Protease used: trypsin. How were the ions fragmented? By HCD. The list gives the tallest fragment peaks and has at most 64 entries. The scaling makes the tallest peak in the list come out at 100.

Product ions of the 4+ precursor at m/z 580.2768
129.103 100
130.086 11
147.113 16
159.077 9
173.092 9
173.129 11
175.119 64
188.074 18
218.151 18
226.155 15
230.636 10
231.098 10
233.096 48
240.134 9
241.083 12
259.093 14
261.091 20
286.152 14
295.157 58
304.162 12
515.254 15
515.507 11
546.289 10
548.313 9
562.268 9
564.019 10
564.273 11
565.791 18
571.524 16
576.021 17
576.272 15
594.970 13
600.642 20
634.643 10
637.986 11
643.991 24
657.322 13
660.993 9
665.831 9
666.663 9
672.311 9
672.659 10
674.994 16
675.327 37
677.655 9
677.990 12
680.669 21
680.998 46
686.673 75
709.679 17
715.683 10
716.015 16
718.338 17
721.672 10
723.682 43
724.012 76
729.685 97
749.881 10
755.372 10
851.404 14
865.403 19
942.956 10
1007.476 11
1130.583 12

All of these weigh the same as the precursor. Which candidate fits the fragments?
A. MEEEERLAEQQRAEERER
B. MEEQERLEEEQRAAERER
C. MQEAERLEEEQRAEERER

The answer is A. Match counts for b and y ions: 11 for A, 9 for B and 9 for C.

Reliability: very high
Identified fragments: y1 = 175.119 | y3++ = 230.636 | a2 = 233.096 | b2 = 261.091 | y2-H2O = 286.152 | y4++ = 295.157 | y2 = 304.162 | y16++++ = 515.254 | y16++++ iso1 = 515.507 | parent-NH3++++ = 576.021 | parent-NH3++++ iso1 = 576.272 | y14+++ = 600.642 | y10++ = 665.831 | b16+++ = 672.311 | y16+++ = 686.673 | y17+++ = 729.685 | b14++ = 865.403